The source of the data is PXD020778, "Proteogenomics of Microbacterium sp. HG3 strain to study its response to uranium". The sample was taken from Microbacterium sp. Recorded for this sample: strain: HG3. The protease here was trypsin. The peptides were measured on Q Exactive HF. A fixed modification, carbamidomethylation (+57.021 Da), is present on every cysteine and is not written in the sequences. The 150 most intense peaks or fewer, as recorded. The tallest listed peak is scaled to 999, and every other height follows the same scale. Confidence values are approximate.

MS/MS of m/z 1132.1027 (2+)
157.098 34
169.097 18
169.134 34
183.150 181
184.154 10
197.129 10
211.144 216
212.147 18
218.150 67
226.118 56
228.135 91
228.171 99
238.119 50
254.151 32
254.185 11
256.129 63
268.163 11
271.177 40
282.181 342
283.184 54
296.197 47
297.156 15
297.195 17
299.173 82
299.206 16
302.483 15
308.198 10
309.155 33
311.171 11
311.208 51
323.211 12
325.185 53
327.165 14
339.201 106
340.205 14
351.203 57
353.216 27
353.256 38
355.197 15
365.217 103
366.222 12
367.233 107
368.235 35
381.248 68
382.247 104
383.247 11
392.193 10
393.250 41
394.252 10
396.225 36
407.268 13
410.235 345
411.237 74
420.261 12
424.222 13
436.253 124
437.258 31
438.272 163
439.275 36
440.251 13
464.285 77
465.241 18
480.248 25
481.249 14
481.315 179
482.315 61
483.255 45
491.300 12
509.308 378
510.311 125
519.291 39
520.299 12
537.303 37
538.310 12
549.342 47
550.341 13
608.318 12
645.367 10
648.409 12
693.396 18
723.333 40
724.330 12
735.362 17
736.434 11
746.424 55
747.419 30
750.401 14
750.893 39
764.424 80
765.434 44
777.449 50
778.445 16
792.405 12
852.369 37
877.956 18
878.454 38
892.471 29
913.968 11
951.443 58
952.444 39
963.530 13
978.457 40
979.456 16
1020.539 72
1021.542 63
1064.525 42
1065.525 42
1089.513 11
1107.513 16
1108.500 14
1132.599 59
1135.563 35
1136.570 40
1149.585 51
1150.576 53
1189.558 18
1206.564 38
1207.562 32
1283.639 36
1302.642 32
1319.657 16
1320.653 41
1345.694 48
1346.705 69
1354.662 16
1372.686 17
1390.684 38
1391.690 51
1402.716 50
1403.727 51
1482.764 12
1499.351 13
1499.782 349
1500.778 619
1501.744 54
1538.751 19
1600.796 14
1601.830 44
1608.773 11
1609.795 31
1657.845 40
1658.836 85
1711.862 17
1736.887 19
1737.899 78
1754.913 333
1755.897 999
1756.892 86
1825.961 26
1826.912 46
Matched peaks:
157.10	b2
218.15	y2
226.12	int. GAP
228.14	b3
238.12	int. PGT-H2O
254.15	int. GPV
256.13	int. PGT
282.18	int. APL
283.18	int. APL iso1
297.20	a4
325.19	b4
327.17	int. APGT
339.20	int. GAPL
340.21	int. GAPL iso1
351.20	int. PGPV
353.22	int. APLA
365.22	y3
366.22	y3 iso1
420.26	b5-H2O
436.25	y4
437.26	y4 iso1
438.27	b5
439.28	b5 iso1
480.25	int. PGPVE
481.25	int. PGPVE iso1
481.32	a6
482.32	a6 iso1
491.30	b6-H2O
509.31	b6
510.31	b6 iso1
537.30	int. PLAPGT
538.31	int. PLAPGT iso1
549.34	y5
550.34	y5 iso1
645.37	b8-H2O
648.41	y6
736.43	a9
746.42	b9-H2O
750.40	y15++
764.42	b9
765.43	b9 iso1
777.45	y7
792.41	y16-NH3++
877.96	y18++
892.47	y8
963.53	y9
1020.54	y10
1021.54	y10 iso1
1149.59	y11
1345.69	y13
1346.71	y13 iso1
1402.72	y14
1403.73	y14 iso1
1482.76	y15-NH3
1499.78	y15
1500.78	y15 iso1
1600.80	y16
1657.85	y17
1736.89	y18-H2O
1737.90	y18-NH3
1754.91	y18
1825.96	y19
Proposed peptide: VGAPLAPGTPGPVEGADEVIAFAK
Certainty: 0.99
Elemental formula: C103H163N25O32 | Calculated monoisotopic mass: 2262.1896 Da | Precursor error: +0.6 ppm | Bonds covered: 20 of 23 | Order not shown by the fragments: V1-G2, P12-V13, A23-K24